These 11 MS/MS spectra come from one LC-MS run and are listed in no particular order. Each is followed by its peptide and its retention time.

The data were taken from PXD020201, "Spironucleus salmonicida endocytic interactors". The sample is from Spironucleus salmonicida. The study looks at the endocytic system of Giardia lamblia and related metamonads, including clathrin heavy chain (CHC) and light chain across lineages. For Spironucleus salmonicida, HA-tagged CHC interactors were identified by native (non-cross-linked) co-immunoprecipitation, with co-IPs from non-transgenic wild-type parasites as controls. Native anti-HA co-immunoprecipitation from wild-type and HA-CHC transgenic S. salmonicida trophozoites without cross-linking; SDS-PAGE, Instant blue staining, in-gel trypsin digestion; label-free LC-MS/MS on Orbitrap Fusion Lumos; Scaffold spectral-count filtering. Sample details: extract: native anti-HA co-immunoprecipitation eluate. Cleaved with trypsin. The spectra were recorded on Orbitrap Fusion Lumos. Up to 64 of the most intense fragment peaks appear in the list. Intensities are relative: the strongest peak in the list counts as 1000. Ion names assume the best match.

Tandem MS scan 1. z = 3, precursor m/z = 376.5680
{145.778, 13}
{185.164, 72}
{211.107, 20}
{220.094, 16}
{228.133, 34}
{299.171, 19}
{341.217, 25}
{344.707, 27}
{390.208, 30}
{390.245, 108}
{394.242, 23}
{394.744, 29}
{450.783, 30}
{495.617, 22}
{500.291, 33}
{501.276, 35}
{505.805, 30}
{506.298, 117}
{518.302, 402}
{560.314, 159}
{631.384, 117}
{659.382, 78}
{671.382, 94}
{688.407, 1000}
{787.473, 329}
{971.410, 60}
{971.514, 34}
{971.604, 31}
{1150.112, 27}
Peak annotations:
| m/z | ion |
|---|---|
| 390.25 | y3 |
| 518.30 | y4 |
| 631.38 | y5 |
| 688.41 | y6 |
| 344.71 | y6^2+ |
| 787.47 | y7 |
| 394.24 | y7^2+ |
| 450.78 | y8^2+ |
| 228.13 | b2 |
| 341.22 | b3 |
| 500.29 | y4-18 |
| 501.28 | y4-17 |
| 671.38 | y6-17 |
| 505.81 | y9-18^2+ |
| 506.30 | y9-17^2+ |
| 211.11 | b2-17 |
| 299.17 | internal-GIQ |
Proposed sequence: VQLVGIQSRK
How sure: firm, 99%
tR = 19.6 min

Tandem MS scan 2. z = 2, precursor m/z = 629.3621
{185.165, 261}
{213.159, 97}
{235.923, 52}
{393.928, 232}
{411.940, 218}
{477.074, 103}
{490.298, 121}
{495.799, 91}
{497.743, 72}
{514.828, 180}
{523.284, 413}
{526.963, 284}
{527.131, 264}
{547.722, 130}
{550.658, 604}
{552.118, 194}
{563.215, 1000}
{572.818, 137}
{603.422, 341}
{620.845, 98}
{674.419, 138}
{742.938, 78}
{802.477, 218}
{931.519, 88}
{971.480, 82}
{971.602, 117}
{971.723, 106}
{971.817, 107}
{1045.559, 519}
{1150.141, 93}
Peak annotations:
| m/z | ion |
|---|---|
| 490.30 | y4 |
| 674.42 | y6 |
| 802.48 | y7 |
| 931.52 | y8 |
| 1045.56 | y9 |
| 523.28 | y9^2+ |
| 572.82 | y10^2+ |
| 213.16 | b2 |
| 185.17 | a2 |
| 620.85 | precursor-17^2+ |
Proposed sequence: IVNEQAIKNTK
How sure: firm, 99%
tR = 15.0 min

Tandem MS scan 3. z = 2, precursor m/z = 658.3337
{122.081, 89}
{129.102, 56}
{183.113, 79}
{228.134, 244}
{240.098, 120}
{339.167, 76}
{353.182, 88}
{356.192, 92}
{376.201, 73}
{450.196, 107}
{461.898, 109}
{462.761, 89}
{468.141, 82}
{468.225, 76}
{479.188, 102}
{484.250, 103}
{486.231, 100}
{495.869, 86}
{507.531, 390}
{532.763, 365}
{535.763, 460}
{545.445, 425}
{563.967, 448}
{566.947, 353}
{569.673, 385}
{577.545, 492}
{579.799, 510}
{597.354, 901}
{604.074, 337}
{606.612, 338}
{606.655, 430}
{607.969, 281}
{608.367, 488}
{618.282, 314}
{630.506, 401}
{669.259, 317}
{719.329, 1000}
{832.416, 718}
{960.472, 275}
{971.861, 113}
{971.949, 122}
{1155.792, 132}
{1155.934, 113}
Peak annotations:
| m/z | ion |
|---|---|
| 618.28 | y5 |
| 719.33 | y6 |
| 832.42 | y7 |
| 960.47 | y8 |
| 228.13 | b2 |
| 356.19 | b3 |
| 484.25 | b4 |
| 129.10 | y1-18 |
| 486.23 | y4-17 |
| 535.76 | y9-18^2+ |
| 339.17 | b3-17 |
Proposed sequence: LNQQLTDQNNK
How sure: firm, 99%
tR = 14.8 min

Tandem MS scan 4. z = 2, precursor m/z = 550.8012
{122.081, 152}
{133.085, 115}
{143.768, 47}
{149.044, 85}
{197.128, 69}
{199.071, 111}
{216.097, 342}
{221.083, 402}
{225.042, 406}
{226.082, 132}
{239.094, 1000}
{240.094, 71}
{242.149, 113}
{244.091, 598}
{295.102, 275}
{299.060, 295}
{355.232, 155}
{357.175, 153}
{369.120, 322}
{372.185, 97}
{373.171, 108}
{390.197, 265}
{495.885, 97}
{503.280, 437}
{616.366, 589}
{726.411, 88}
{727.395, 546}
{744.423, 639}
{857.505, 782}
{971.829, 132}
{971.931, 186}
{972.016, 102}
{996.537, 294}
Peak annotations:
| m/z | ion |
|---|---|
| 390.20 | y3 |
| 503.28 | y4 |
| 616.37 | y5 |
| 744.42 | y6 |
| 857.51 | y7 |
| 244.09 | b2 |
| 357.18 | b3 |
| 372.19 | y3-18 |
| 373.17 | y3-17 |
| 726.41 | y6-18 |
| 727.40 | y6-17 |
| 226.08 | b2-18 |
| 216.10 | a2 |
| 242.15 | internal-IQ |
| 355.23 | internal-IQL |
Proposed sequence: NEIQLLQDK
How sure: firm, 99%
tR = 23.7 min

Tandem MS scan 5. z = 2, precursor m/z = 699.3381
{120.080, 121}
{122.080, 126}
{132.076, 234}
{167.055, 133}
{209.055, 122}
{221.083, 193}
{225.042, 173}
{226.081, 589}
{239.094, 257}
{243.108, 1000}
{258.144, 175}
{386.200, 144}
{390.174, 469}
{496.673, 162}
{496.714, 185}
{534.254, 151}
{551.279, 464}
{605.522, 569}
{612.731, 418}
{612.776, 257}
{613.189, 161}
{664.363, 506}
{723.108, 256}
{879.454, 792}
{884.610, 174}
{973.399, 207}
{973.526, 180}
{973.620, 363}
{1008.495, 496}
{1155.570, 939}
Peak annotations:
| m/z | ion |
|---|---|
| 551.28 | y4 |
| 664.36 | y5 |
| 879.45 | y7 |
| 1008.50 | y8 |
| 1155.57 | y9 |
| 243.11 | b2 |
| 390.17 | b3 |
| 258.14 | y2-17 |
| 386.20 | y3-18 |
| 534.25 | y4-17 |
| 226.08 | b2-17 |
| 120.08 | F immonium |
Proposed sequence: NQFESQIFEQK
How sure: firm, 99%
tR = 24.8 min

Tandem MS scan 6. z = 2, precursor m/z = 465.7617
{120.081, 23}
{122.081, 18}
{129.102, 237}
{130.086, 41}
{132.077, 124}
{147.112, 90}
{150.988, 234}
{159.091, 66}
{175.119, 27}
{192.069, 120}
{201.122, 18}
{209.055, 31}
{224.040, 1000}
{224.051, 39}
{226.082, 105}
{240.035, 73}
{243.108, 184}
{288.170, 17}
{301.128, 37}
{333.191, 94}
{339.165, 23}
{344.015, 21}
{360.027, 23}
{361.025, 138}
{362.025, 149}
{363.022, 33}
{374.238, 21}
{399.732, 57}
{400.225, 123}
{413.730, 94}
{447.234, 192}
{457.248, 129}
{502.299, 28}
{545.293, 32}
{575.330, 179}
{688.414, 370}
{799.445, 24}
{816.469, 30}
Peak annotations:
| m/z | ion |
|---|---|
| 147.11 | y1 |
| 333.19 | y2 |
| 447.23 | y3 |
| 575.33 | y4 |
| 288.17 | y4^2+ |
| 688.41 | y5 |
| 816.47 | y6 |
| 243.11 | b2 |
| 129.10 | y1-18 |
| 130.09 | y1-17 |
| 799.45 | y6-17 |
| 400.23 | y6-17^2+ |
| 226.08 | b2-17 |
| 339.17 | b3-17 |
| 457.25 | precursor-17^2+ |
| 159.09 | W immonium |
Proposed sequence: NQLKNWK
How sure: firm, 99%
tR = 15.8 min

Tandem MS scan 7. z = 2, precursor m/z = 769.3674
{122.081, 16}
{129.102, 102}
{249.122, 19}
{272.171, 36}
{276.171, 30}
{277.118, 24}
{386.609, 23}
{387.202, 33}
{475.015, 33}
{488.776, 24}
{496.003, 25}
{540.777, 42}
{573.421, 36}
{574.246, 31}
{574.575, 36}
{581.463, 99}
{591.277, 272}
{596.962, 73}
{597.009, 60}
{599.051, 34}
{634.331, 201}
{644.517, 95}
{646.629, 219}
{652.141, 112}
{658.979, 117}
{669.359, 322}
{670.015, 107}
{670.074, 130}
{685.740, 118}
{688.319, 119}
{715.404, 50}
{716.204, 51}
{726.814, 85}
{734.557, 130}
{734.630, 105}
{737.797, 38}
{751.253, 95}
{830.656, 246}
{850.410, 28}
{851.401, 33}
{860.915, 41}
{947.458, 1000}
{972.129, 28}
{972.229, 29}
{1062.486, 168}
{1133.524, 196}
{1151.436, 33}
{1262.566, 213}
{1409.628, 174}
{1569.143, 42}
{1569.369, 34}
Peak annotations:
| m/z | ion |
|---|---|
| 272.17 | y2 |
| 634.33 | y5 |
| 850.41 | y7 |
| 947.46 | y8 |
| 1062.49 | y9 |
| 1133.52 | y10 |
| 1262.57 | y11 |
| 1409.63 | y12 |
| 276.17 | b2 |
| 591.28 | b5 |
| 387.20 | b3-18 |
| 574.25 | b5-17 |
| 249.12 | internal-FE-28 |
| 277.12 | internal-FE |
Proposed sequence: KFEADPTDQYAPR
How sure: firm, 99%
tR = 18.9 min

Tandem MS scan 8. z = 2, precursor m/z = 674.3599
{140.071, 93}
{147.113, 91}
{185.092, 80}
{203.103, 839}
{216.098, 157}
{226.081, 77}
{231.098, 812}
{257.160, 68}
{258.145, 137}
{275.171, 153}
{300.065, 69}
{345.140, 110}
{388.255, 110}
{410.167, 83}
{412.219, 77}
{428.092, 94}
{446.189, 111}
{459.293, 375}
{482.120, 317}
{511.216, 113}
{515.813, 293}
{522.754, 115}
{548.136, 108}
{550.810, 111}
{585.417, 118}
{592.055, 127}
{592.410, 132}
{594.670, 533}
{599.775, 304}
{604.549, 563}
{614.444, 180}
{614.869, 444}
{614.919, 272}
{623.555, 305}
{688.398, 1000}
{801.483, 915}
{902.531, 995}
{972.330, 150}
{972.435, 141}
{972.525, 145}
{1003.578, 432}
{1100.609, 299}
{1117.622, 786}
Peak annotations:
| m/z | ion |
|---|---|
| 147.11 | y1 |
| 275.17 | y2 |
| 388.26 | y3 |
| 459.29 | y4 |
| 688.40 | y6 |
| 801.48 | y7 |
| 902.53 | y8 |
| 1003.58 | y9 |
| 1117.62 | y10 |
| 231.10 | b2 |
| 345.14 | b3 |
| 446.19 | b4 |
| 257.16 | y2-18 |
| 258.15 | y2-17 |
| 203.10 | a2 |
| 216.10 | internal-NT |
Proposed sequence: TENTTLTQALQK
How sure: firm, 99%
tR = 21.6 min

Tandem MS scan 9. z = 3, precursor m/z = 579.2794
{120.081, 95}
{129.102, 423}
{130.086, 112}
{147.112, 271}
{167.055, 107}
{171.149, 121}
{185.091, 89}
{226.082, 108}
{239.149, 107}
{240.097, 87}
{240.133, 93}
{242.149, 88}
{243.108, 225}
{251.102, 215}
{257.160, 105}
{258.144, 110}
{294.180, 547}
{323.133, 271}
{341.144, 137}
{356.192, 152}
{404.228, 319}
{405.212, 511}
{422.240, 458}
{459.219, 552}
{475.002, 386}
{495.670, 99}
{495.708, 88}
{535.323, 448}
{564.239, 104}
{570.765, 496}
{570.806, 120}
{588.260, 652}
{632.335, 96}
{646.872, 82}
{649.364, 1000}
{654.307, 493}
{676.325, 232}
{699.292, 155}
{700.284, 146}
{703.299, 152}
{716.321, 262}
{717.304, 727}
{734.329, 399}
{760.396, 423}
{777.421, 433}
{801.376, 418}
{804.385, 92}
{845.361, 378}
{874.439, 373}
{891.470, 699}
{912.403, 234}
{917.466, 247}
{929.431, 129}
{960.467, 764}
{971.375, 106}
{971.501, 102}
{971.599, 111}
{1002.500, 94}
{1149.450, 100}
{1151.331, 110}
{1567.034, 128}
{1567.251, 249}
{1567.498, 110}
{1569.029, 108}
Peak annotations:
| m/z | ion |
|---|---|
| 147.11 | y1 |
| 294.18 | y2 |
| 422.24 | y3 |
| 535.32 | y4 |
| 649.36 | y5 |
| 777.42 | y6 |
| 891.47 | y7 |
| 257.16 | b2 |
| 459.22 | b4 |
| 588.26 | b5 |
| 717.30 | b6 |
| 845.36 | b7 |
| 129.10 | y1-18 |
| 130.09 | y1-17 |
| 404.23 | y3-18 |
| 405.21 | y3-17 |
| 632.34 | y5-17 |
| 760.40 | y6-17 |
| 874.44 | y7-17 |
| 1002.50 | y8-17 |
| 239.15 | b2-18 |
| 240.13 | b2-17 |
| 120.08 | b2-18^2+ |
| 699.29 | b6-18 |
| 242.15 | internal-IQ |
| 243.11 | internal-QN |
| 356.19 | internal-QNI |
Proposed sequence: KQSDEEQNQNIQFK
How sure: firm, 99%
tR = 16.9 min

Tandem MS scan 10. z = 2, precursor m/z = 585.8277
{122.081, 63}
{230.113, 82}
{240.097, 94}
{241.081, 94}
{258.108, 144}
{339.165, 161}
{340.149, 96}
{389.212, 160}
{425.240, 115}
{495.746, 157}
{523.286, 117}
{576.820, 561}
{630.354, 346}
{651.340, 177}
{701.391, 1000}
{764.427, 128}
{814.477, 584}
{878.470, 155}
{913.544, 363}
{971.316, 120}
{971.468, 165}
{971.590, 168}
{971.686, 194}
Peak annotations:
| m/z | ion |
|---|---|
| 389.21 | y3 |
| 630.35 | y5 |
| 701.39 | y6 |
| 814.48 | y7 |
| 913.54 | y8 |
| 258.11 | b2 |
| 240.10 | b2-18 |
| 241.08 | b2-17 |
| 339.17 | b3-18 |
| 340.15 | b3-17 |
| 523.29 | b5-18 |
| 651.34 | b6-18 |
| 764.43 | b7-18 |
| 878.47 | b8-18 |
| 230.11 | a2 |
| 576.82 | precursor-18^2+ |
Proposed sequence: QEVLAQINQK
How sure: firm, 99%
tR = 20.3 min

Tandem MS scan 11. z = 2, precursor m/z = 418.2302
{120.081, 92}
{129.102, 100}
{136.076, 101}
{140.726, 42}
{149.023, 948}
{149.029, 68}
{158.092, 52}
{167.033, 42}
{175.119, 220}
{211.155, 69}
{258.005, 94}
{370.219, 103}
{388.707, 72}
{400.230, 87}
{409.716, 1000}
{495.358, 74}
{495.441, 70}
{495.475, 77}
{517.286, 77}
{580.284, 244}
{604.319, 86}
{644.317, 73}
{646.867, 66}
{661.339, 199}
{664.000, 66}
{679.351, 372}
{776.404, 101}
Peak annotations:
| m/z | ion |
|---|---|
| 175.12 | y1 |
| 580.28 | y5 |
| 679.35 | y6 |
| 370.22 | b3 |
| 517.29 | b4 |
| 604.32 | b5 |
| 661.34 | b6 |
| 158.09 | y1-17 |
| 644.32 | b6-17 |
| 409.72 | precursor-17^2+ |
| 120.08 | F immonium |
Proposed sequence: RVNFSGR
How sure: firm, 99%
tR = 14.6 min